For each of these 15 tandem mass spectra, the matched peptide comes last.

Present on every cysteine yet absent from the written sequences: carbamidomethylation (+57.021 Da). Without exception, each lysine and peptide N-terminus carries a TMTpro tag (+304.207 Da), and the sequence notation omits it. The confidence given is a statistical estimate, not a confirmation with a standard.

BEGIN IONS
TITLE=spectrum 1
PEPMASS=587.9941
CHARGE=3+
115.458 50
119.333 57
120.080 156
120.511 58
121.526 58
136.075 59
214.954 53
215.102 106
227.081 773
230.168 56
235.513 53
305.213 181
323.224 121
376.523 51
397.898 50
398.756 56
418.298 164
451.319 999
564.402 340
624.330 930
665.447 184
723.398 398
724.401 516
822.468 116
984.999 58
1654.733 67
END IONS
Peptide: FGDVVDCTLK [0.99]
Labelled peaks:
- 120.080: imm. F
- 215.102: int(DV)
- 305.213: whole tag
- 451.319: y1
- 564.402: y2
- 624.330: b3
- 665.447: y3
- 723.398: b4
- 822.468: b5

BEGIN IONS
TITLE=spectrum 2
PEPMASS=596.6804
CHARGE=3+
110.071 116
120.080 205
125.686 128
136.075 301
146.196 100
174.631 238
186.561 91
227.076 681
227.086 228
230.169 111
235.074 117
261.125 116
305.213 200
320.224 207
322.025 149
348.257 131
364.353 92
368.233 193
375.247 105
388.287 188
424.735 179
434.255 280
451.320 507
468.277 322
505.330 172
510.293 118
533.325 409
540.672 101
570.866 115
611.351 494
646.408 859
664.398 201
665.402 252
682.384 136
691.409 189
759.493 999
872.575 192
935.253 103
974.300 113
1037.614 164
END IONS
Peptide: EVLLLM[Oxidation]SACK [0.99]
Labelled peaks:
- 235.074: int(M[Oxidation]S)
- 261.125: int(LM[Oxidation])
- 305.213: whole tag
- 434.255: b1
- 451.320: y1
- 505.330: a2
- 533.325: b2
- 611.351: y2
- 646.408: b3
- 682.384: y3
- 759.493: b4
- 872.575: b5

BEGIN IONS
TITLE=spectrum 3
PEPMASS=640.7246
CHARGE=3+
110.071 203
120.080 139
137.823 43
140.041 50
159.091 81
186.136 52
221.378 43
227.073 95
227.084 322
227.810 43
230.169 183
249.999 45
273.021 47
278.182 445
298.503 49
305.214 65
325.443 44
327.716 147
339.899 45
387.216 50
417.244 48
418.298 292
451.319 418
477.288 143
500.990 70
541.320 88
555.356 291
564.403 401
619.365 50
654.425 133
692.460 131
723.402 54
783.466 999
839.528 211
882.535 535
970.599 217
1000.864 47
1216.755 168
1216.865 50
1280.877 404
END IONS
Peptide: LHVEVAQFQLK [0.99]
Labelled peaks:
- 110.071: imm. H
- 120.080: imm. F
- 278.182: b2^2
- 305.214: whole tag
- 327.716: b3^2
- 418.298: b1
- 451.319: y1
- 477.288: b6^2
- 541.320: b7^2
- 555.356: b2
- 564.403: y2
- 654.425: b3
- 692.460: y3
- 783.466: b4
- 839.528: y4
- 882.535: b5

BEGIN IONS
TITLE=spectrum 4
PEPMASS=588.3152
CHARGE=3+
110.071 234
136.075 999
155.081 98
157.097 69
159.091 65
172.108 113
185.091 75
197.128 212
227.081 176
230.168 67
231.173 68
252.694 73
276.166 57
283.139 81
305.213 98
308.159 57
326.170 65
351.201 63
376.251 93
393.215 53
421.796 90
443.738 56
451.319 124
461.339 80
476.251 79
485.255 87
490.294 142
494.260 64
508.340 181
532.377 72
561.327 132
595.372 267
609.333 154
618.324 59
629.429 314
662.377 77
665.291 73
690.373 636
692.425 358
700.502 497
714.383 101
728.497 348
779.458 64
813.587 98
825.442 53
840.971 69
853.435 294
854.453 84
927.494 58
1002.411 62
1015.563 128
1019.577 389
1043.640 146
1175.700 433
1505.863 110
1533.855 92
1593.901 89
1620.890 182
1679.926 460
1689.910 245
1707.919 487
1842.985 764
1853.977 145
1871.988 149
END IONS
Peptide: ANAEYMSPSGK [0.99]
Labelled peaks:
- 136.075: imm. Y
- 305.213: whole tag
- 376.251: b1
- 451.319: y1
- 490.294: b2
- 508.340: y2
- 561.327: b3
- 595.372: y3
- 662.377: a4
- 690.373: b4
- 692.425: y4
- 779.458: y5
- 825.442: a5
- 853.435: b5

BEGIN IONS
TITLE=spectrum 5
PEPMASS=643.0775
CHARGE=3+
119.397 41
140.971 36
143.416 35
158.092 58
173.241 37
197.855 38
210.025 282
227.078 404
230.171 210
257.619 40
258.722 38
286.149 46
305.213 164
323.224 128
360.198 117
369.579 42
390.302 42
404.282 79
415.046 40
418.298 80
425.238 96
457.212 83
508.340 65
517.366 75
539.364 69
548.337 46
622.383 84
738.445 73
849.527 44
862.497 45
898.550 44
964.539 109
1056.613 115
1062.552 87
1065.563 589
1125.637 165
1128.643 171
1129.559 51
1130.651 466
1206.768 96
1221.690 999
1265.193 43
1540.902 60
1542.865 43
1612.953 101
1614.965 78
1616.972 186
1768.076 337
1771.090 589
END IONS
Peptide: ILKNEVNGK [0.90]
Labelled peaks:
- 305.213: whole tag
- 390.302: a1
- 418.298: b1
- 508.340: y2
- 539.364: b4^2
- 622.383: y3
- 964.539: y6
- 1206.768: b5

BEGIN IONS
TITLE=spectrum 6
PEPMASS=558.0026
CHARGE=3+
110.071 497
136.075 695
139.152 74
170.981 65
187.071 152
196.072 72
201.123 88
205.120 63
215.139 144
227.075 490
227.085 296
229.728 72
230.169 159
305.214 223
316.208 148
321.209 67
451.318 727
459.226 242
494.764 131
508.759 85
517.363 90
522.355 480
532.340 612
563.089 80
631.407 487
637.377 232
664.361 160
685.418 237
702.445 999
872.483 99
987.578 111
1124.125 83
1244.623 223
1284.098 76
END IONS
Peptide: LNVAVGEYAK [0.99]
Labelled peaks:
- 136.075: imm. Y
- 187.071: int(GE)
- 305.214: whole tag
- 451.318: y1
- 522.355: y2
- 532.340: b2
- 631.407: b3
- 685.418: y3
- 702.445: b4
- 987.578: b7

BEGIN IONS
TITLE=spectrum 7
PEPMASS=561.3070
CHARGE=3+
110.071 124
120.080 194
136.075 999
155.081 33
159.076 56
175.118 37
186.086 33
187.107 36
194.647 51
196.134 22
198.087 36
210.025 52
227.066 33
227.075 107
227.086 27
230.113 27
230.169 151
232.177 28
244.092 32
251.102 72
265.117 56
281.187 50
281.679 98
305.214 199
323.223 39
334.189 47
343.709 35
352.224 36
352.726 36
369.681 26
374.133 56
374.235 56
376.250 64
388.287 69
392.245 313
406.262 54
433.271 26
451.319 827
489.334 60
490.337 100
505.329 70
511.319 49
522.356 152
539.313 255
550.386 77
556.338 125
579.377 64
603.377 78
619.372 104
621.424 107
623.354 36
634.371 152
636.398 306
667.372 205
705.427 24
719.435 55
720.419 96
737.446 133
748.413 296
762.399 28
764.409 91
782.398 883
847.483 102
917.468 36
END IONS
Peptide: SFQDYTGQK [0.99]
Labelled peaks:
- 120.080: imm. F
- 136.075: imm. Y
- 159.076: int(TG)
- 186.086: int(GQ)
- 244.092: int(QD)
- 265.117: int(YT)
- 281.679: y2-NH3^2
- 305.214: whole tag
- 392.245: b1
- 451.319: y1
- 511.319: a2
- 539.313: b2
- 579.377: y2
- 619.372: y3-NH3
- 636.398: y3
- 667.372: b3
- 719.435: y4-H2O
- 720.419: y4-NH3
- 737.446: y4
- 782.398: b4

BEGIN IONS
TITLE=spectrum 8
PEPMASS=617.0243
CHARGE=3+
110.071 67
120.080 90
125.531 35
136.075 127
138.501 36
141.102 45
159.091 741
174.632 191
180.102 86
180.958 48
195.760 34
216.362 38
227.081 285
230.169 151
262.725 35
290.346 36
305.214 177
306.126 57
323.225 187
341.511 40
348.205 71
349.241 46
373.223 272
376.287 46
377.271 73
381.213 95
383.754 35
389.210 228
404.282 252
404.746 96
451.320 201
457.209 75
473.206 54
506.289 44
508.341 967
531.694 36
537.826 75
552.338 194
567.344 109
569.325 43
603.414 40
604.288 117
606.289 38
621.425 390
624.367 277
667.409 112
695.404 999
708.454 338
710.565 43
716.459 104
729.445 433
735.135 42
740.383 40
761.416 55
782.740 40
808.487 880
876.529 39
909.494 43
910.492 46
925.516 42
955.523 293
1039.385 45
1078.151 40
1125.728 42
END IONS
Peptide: VYGALM[Oxidation]WSLGK [0.99]
Labelled peaks:
- 136.075: imm. Y
- 159.091: imm. W
- 305.214: whole tag
- 376.287: a1
- 404.282: b1
- 451.320: y1
- 508.341: y2
- 567.344: b2
- 603.414: y3-H2O
- 621.425: y3
- 624.367: b3
- 667.409: a4
- 695.404: b4
- 708.454: y4
- 808.487: b5
- 876.529: y5-H2O
- 955.523: b6

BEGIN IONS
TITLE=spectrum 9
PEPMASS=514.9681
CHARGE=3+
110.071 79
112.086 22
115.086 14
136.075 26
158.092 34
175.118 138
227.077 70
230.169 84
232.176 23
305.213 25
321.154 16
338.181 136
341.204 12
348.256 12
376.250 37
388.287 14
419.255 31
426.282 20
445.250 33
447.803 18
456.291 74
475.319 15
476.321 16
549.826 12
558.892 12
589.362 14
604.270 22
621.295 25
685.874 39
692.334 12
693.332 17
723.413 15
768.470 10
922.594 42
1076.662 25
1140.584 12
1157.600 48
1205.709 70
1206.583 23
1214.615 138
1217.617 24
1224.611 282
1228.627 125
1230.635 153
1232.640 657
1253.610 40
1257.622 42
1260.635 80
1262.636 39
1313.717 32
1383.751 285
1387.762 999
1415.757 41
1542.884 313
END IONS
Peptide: NKAPGEYR [0.90]
Labelled peaks:
- 112.086: imm. R-NH3
- 136.075: imm. Y
- 158.092: y1-NH3
- 175.118: y1
- 305.213: whole tag
- 321.154: y2-NH3
- 338.181: y2
- 419.255: b1
- 426.282: b2^2
- 604.270: y5-NH3
- 621.295: y5
- 692.334: y6
- 922.594: b3
- 1076.662: b5
- 1205.709: b6
- 1542.884: prec

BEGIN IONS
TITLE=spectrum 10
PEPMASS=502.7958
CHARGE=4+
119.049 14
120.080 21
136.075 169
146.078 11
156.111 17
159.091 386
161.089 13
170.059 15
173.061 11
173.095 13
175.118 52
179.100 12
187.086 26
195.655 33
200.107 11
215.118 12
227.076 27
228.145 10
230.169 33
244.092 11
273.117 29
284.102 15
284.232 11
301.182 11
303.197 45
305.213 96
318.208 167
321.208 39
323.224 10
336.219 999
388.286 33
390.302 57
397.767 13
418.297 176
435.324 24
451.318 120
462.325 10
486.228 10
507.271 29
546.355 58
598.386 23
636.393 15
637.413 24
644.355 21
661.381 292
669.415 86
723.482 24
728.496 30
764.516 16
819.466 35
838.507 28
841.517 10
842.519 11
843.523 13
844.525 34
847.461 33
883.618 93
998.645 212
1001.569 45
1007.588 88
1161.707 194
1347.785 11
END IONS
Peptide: IQDWYDKK [0.99]
Labelled peaks:
- 136.075: imm. Y
- 159.091: imm. W
- 244.092: int(QD)
- 305.213: whole tag
- 390.302: a1
- 418.297: b1
- 451.318: y1
- 546.355: b2
- 644.355: b3-NH3
- 661.381: b3
- 819.466: a4
- 847.461: b4
- 883.618: y2
- 998.645: y3
- 1161.707: y4
- 1347.785: y5

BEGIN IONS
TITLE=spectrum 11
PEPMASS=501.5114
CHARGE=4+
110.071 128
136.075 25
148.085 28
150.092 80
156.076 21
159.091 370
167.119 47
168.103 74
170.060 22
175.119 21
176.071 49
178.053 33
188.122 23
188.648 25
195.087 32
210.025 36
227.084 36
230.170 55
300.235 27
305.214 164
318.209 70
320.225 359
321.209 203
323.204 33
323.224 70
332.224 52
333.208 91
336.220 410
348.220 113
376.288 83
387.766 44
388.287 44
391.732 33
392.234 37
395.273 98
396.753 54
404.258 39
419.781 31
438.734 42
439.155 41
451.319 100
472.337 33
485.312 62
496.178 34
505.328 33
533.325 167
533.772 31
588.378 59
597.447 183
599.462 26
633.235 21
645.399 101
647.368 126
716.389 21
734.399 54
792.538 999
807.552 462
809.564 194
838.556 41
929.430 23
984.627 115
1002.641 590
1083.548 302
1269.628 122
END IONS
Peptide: VENSWGEDHGHK [0.99]
Labelled peaks:
- 110.071: imm. H
- 159.091: imm. W
- 305.214: whole tag
- 323.204: y3^2
- 376.288: a1
- 391.732: y4^2
- 439.155: int(GEDH)
- 451.319: y1
- 505.328: a2
- 533.325: b2
- 588.378: y2
- 645.399: y3
- 647.368: b3
- 716.389: b4-H2O
- 734.399: b4
- 1083.548: y7
- 1269.628: y8

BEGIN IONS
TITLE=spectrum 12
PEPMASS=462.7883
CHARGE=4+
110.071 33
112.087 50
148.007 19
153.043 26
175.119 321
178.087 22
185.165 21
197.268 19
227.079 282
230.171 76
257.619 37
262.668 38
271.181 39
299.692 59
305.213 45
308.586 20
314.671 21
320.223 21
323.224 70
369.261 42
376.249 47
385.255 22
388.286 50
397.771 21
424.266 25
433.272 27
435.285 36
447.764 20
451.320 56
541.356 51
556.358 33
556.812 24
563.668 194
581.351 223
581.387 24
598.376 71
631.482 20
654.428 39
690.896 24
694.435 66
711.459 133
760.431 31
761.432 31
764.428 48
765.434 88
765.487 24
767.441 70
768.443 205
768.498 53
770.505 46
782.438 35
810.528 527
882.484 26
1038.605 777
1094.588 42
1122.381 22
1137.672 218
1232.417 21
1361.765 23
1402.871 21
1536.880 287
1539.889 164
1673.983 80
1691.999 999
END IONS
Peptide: KGEDVLGPLRR [0.99]
Labelled peaks:
- 112.087: imm. R-NH3
- 175.119: y1
- 262.668: y4-NH3^2
- 271.181: y4^2
- 299.692: y5^2
- 305.213: whole tag
- 369.261: b1^2
- 397.771: b2^2
- 424.266: int(GPLR)
- 541.356: y4
- 581.351: y5-NH3
- 598.376: y5
- 694.435: y6-NH3
- 711.459: y6
- 810.528: y7
- 1038.605: b4
- 1094.588: y10-NH3
- 1137.672: b5

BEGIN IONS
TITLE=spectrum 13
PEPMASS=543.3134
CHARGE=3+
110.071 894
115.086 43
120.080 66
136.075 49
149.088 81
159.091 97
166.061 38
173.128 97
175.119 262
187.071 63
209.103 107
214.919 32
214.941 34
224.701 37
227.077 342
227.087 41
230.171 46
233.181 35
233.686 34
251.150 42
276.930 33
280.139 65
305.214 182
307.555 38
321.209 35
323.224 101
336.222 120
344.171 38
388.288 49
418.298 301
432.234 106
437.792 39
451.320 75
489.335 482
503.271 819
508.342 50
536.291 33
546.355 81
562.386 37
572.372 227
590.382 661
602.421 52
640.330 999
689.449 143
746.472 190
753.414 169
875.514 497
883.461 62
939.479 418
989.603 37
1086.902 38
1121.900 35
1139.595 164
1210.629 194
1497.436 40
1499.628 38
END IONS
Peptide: LATVGELHAAWR [0.99]
Labelled peaks:
- 110.071: imm. H
- 159.091: imm. W
- 175.119: y1
- 187.071: int(GE)
- 209.103: int(HA)
- 251.150: int(LH)
- 280.139: int(HAA)
- 305.214: whole tag
- 344.171: y2-NH3
- 418.298: b1
- 432.234: y3
- 489.335: b2
- 503.271: y4
- 562.386: a3
- 572.372: b3-H2O
- 590.382: b3
- 640.330: y5
- 689.449: b4
- 746.472: b5
- 753.414: y6
- 875.514: b6
- 939.479: y8
- 1139.595: y10
- 1210.629: y11

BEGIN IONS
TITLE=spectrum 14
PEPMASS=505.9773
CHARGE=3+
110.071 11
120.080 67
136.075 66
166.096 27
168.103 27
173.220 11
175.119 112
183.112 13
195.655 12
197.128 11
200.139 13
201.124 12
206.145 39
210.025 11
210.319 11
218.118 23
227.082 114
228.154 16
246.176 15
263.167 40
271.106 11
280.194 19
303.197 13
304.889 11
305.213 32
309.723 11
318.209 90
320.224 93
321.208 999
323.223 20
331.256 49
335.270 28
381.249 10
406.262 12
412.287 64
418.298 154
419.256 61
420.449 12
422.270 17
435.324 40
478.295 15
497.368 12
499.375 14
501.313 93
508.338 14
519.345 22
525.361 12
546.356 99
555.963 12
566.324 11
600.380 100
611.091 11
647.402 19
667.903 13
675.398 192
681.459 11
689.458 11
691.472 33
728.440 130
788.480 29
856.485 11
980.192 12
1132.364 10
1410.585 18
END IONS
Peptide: LQELQVNLVR [0.99]
Labelled peaks:
- 175.119: y1
- 305.213: whole tag
- 418.298: b1
- 501.313: y4
- 546.356: b2
- 600.380: y5
- 647.402: a3
- 675.398: b3
- 728.440: y6
- 788.480: b4

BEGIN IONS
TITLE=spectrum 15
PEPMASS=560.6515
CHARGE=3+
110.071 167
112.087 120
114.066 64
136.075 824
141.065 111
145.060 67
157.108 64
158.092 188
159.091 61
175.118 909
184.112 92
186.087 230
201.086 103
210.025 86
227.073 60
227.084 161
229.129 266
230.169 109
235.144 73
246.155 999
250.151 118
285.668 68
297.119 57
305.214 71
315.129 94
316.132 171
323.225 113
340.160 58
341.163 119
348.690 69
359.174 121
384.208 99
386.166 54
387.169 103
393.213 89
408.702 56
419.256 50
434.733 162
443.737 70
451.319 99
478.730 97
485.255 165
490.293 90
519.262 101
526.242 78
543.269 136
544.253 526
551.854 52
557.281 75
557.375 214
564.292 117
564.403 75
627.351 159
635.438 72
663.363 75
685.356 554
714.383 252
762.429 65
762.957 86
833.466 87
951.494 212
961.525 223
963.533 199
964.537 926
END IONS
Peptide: GHADMASAALK [0.90]
Labelled peaks:
- 110.071: imm. H
- 250.151: b2^2
- 285.668: b3^2
- 305.214: whole tag
- 408.702: b5^2
- 451.319: y1
- 478.730: b7-H2O^2
- 564.403: y2
- 635.438: y3
- 685.356: b4

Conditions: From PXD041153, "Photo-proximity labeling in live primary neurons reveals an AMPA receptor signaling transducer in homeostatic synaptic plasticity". The specimen is from Rattus norvegicus. Photo-proximity labeling with antibody-conjugated flavin photocatalysts was used in live primary rat neurons to biotinylate and recover proteins near the GluA1 subunit of AMPA receptors. Enriched proteins were quantified by TMT multiplexed proteomics to find interactors, leading to a calcium sensor involved in homeostatic plasticity. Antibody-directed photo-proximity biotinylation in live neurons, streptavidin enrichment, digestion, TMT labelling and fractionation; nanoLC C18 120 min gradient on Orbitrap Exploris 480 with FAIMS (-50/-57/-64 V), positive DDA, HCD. enzyme=trypsin. These spectra were measured on Orbitrap Exploris 480. Charge deconvolution was applied to those fragments whose charge was readable.